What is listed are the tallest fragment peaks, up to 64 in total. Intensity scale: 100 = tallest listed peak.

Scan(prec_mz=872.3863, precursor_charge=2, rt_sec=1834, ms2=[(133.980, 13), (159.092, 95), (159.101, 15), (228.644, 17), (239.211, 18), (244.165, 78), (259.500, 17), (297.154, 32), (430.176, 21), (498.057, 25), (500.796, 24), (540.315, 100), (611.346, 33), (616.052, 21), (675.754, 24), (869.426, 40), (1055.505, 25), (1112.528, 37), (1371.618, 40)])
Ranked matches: {"ADWGSDGWEEAPAQPK": 0.99}
Modifications: none | Elemental formula: C77H106N20O27 | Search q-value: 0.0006 | Species: Pseudoramibacter alactolyticus | Precursor neutral mass: 1742.758 Da
Assigned peaks: Imm-W (159.092) | y2 (244.165) | int PAQ (297.154) | b4 (430.176) | y5 (540.315) | y6 (611.346) | y8 (869.426) | y9 (1055.505) | y10 (1112.528) | y13 (1371.618)

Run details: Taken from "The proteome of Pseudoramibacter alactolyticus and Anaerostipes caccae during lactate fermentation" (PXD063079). Species listed for the study: Anaerostipes caccae and Pseudoramibacter alactolyticus. Conditions of this sample: material: cells; time: mid-exponential phase. Protease for the digest: trypsin. Instrument = Q Exactive; fragmentation = HCD.